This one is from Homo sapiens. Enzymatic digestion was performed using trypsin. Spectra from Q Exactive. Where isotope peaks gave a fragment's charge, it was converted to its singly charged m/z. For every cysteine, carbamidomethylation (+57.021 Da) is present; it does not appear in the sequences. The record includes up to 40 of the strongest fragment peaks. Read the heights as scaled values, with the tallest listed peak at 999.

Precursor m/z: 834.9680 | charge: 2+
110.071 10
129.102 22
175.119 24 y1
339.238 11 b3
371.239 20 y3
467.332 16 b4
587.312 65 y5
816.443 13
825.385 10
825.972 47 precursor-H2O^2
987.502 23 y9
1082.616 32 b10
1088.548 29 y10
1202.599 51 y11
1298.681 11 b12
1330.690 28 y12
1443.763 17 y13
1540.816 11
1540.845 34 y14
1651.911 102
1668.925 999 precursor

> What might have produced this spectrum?
KPLKNTSVVDSEPVR (99%)

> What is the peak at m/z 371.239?
The signal at m/z 371.239 is annotated y3: the last 3 residues (PVR), charge 1+.

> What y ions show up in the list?
y1, y3, y5, y9, y10, y11, y12, y13 and y14.

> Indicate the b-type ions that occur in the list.
b3, b4, b10 and b12.

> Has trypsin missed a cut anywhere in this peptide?
Number missed: 1, directly after K4.